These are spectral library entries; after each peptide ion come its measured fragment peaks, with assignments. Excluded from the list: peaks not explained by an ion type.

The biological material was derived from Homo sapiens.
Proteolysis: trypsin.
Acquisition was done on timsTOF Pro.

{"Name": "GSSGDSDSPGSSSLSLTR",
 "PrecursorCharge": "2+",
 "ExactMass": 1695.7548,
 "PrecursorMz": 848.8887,
 "ions": [[404.141, 8, "b5+"], [473.170, 5, "b6-H2O+"], [476.284, 6, "y4+"], [491.171, 8, "b6+"], [588.193, 7, "b7-H2O+"], [606.196, 20, "b7+"], [675.219, 29, "b8-H2O+"], [693.232, 39, "b8+"], [733.345, 7, "y15++"], [763.436, 8, "y7+"], [776.858, 8, "y16++"], [839.882, 14, "parent-H2O++"], [907.494, 4, "y9+"], [934.337, 4, "b11+"], [986.528, 7, "y10-H2O+"], [1004.536, 100, "y10+"], [1091.566, 23, "y11+"], [1206.593, 6, "y12+"], [1221.478, 4, "b14+"], [1293.626, 6, "y13+"], [1408.675, 4, "y14+"]]}
Conf.: 0.99

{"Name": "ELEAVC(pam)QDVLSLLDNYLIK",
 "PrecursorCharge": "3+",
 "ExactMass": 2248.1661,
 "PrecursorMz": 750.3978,
 "ions": [[225.126, 5, "b2-H2O+"], [260.196, 5, "y2+"], [343.160, 8, "internal QDV"], [354.167, 18, "b3-H2O+"], [372.179, 6, "b3+"], [373.282, 14, "y3+"], [393.141, 8, "internal DNY"], [418.141, 52, "internal C(pam)QD"], [425.203, 18, "b4-H2O+"], [443.219, 19, "b4+"], [456.247, 6, "internal QDVL"], [514.289, 19, "a5+"], [517.208, 34, "internal VC(pam)QD"], [524.274, 21, "b5-H2O+"], [536.346, 5, "y4+"], [542.283, 37, "b5+"], [650.388, 23, "y5+"], [688.335, 6, "a6+"], [698.319, 5, "b6-H2O+"], [716.331, 15, "b6+"], [765.412, 100, "y6+"], [878.499, 95, "y7+"], [941.418, 4, "b8-H2O+"], [959.413, 35, "b8+"], [991.579, 25, "y8+"], [1058.481, 27, "b9+"], [1078.610, 73, "y9+"], [1191.698, 28, "y10+"], [1405.800, 5, "y12+"]]}
Conf.: 0.99

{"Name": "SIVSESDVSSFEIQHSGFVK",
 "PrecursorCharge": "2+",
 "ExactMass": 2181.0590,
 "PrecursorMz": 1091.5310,
 "ions": [[387.228, 24, "b4+"], [516.274, 17, "b5+"], [537.306, 66, "y5+"], [603.300, 37, "b6+"], [674.363, 100, "y6+"], [718.327, 32, "b7+"], [817.392, 85, "b8+"], [886.404, 30, "b9-H2O+"], [941.928, 23, "y17++"], [973.459, 17, "b10-H2O+"], [991.481, 38, "y18++"], [1048.022, 17, "y19++"], [1082.534, 23, "parent-H2O++"], [1083.022, 42, "parent-NH3++"], [1120.527, 20, "b11-H2O+"], [1191.607, 17, "y10+"], [1365.677, 20, "y12+"], [1666.822, 17, "y15+"]]}
Conf.: 0.99